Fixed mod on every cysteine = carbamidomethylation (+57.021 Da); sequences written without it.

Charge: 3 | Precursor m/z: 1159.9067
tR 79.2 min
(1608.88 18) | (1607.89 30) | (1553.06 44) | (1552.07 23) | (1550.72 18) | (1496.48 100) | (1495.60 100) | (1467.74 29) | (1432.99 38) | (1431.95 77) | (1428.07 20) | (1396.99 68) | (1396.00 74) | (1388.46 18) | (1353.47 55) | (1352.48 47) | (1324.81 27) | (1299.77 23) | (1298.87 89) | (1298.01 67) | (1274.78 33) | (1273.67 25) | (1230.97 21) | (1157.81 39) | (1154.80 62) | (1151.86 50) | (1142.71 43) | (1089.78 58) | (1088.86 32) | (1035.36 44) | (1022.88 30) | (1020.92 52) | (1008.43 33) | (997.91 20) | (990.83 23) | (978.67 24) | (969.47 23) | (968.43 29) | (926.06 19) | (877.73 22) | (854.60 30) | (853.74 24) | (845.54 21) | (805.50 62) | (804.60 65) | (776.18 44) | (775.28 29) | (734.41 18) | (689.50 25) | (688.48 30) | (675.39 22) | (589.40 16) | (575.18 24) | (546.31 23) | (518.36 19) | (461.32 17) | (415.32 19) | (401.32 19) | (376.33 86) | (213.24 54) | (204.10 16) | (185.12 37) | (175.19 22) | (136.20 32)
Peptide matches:
#1 VLYLGAASGTTVSHVSDLVGPEGCVYAVEFSHR	very strong
Intensity explained: 37%
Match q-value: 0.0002
Stretches of unproven order: V1-L2, G5-A7, G9-S16, D17-V19, P21-E22, G23-V25, A27-V28, E29-H32
Peaks accounted for:
136.20,imm Y
175.19,y(1)
185.12,a(2)
213.24,b(2)
376.33,b(3)
461.32,a(4)
546.31,y(4) or b(5)
589.40,a(6)
675.39,y(5)
688.48,b(7)
775.28,b(8)
804.60,y(14)++
845.54,y(7)
877.73,b(18)-H2O++
968.43,y(17)++
1008.43,y(8)
1324.81,y(11)
1352.48,y(25)++ or b(27)++
1396.00,y(26)++
1495.60,y(29)++
1550.72,y(13)
1552.07,y(30)++
1607.89,y(14)
1608.88,y(14) 13C

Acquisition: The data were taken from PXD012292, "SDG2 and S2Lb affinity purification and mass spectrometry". The analysed material came from Arabidopsis thaliana. Sample conditions: material: seedlings; time: 10 days old. The peptides come from proteins digested with trypsin. The spectra were recorded on Orbitrap Fusion. Expect fragment mass errors of up to 0.5 m/z.